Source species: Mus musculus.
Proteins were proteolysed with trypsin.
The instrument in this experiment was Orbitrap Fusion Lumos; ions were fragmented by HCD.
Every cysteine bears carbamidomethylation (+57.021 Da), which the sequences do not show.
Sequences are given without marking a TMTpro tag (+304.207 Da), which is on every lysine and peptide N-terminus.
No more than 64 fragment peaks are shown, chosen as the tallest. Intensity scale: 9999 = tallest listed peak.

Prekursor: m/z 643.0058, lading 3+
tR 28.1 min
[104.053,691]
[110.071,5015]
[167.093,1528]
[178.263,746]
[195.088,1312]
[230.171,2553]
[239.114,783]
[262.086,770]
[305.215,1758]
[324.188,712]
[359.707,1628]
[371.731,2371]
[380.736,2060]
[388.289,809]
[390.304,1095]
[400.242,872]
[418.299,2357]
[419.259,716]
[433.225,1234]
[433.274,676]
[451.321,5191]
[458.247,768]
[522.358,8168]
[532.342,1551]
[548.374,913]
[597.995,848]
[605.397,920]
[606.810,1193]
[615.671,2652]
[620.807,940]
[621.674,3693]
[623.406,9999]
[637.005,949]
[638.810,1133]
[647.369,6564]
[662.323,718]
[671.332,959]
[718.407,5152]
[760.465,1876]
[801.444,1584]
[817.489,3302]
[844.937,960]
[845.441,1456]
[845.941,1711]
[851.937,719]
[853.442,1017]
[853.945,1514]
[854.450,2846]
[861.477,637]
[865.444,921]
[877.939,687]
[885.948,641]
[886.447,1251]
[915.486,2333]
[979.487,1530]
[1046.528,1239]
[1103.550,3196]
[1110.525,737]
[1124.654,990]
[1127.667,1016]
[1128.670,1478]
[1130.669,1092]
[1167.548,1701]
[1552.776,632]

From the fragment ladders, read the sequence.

With m/z 643.0058 and charge 3+, the precursor has a neutral mass of 1925.996 Da.

In the y series, reading runs from the C-terminus and begins at water plus a proton (19.018):
y1 451.321: +432.303 = K(+304.21)
y2 522.358: +71.037 = A
y3 623.406: +101.048 = T
y4 760.465: +137.059 = H
y5 817.489: +57.024 = G
From: last y ion; to: whole peptide (MH+); difference: 1109.51 = a stretch that the mass alone does not identify

b-ion ladder, read starting at the N-terminus, from a single proton (1.007):
b1 418.299: +417.292 = L/I with the terminal +304.21
b2 532.342: +114.043 = N
b3 647.369: +115.027 = D
b4 718.407: +71.038 = A
b5 865.444: +147.037 = M(+15.99)
b6 979.487: +114.043 = N
b7 1110.525: +131.038 = M
b8 1167.548: +57.023 = G

INDAM[Oxidation]NMGHTAK is the matched peptide, and its calculated mass is 1925.995 Da. These steps cannot tell L from I.

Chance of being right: 0.99
Annotated peaks: y1+ (451.321) | y2+ (522.358) | y3+ (623.406) | y4+ (760.465) | y4++ (380.736) | y5+ (817.489) | b1+ (418.299) | b2+ (532.342) | b3+ (647.369) | b4+ (718.407) | b5+ (865.444) | b6+ (979.487) | b7+ (1110.525) | b8+ (1167.548) | y3-H2O+ (605.397) | y4-H2O++ (371.731) | y5-H2O++ (400.242) | b5-CH4SO+ (801.444) | b6-CH4SO+ (915.486) | b7-CH4SO+ (1046.528) | b8-CH4SO+ (1103.550) | a1+ (390.304) | prec-CH4SO+++ (621.674) | prec-H2O+++ (637.005) | int. GH-CO (167.093) | int. GH (195.088) | int. HT (239.114) | int. M[Oxidation]N (262.086) | immonium M (104.053) | immonium H (110.071) | tag ion (305.215)